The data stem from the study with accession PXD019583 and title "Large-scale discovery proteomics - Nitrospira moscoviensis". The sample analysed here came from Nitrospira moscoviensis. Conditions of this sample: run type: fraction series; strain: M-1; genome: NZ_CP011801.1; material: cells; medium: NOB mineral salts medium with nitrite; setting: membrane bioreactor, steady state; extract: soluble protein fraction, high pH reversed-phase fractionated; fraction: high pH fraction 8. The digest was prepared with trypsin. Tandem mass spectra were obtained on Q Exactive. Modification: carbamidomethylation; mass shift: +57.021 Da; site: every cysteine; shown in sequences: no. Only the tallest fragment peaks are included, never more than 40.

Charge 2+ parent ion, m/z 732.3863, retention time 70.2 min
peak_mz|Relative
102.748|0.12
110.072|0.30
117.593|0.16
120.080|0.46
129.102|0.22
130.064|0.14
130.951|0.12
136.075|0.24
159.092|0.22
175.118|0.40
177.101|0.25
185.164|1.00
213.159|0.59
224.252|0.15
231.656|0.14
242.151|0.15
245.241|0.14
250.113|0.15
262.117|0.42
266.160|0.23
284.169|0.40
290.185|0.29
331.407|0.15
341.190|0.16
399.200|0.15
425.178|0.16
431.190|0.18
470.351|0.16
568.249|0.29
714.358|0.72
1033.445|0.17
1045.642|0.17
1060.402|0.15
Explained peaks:
imm. H	110.072
imm. F	120.080
y_1-H2O	129.102
imm. Y	136.075
a_2	185.164
b_2	213.159
FN internal	262.117
y_2-H2O	266.160
y_2	284.169
y_3	399.200
PFAD internal	431.190
PFADH internal	568.249
y_6	714.358
Candidate: IVFNYIPFADHK
Estimated probability: 90%
Mods: none | Monoisotopic mass: 1462.7609 Da | Mass error: -1.9 ppm | Matched intensity: 59% | Source protein: Squalene--hopene cyclase (shc, A0A0K2G895) | Protein positions: 500-511 | Organism: Nitrospira moscoviensis | Residues the ladder does not order: I1-V2, F3-I6, P7-A9, H11-K12